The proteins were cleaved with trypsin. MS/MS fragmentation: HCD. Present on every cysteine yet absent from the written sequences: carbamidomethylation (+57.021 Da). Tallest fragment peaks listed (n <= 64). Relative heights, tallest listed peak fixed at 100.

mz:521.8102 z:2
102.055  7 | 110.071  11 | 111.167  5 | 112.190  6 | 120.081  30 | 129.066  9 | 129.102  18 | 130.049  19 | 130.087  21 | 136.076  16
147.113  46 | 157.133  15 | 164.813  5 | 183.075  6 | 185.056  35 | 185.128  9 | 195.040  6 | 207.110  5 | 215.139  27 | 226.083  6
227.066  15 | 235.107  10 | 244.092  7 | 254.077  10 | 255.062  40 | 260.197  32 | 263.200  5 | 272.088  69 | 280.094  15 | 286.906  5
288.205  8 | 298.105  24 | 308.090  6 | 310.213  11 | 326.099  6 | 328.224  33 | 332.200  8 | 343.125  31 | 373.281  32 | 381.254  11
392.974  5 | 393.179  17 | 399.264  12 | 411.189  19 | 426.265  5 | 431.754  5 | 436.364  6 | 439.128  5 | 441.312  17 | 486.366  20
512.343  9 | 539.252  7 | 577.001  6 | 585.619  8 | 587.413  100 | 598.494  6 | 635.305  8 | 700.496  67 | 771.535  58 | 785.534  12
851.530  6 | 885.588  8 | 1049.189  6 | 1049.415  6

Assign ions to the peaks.
147.113 -> y1, 260.197 -> y2, 373.281 -> y3, 486.366 -> y4, 587.413 -> y5, 700.496 -> y6, 771.535 -> y7, 272.088 -> b2, 343.125 -> b3, 129.102 -> y1-H2O, 130.087 -> y1-NH3, 254.077 -> b2-H2O, 255.062 -> b2-NH3, 326.099 -> b3-NH3, 539.252 -> b5-H2O, 130.049 -> a1, 244.092 -> a2, 157.133 -> int(AL-CO), 185.128 -> int(AL), 215.139 -> int(LT), 310.213 -> int(LTL-H2O), 328.224 -> int(LTL), 399.264 -> int(ALTL)

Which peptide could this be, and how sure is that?
[Acetyl]-DNALTLLIK - 99%

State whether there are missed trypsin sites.
No missed sites.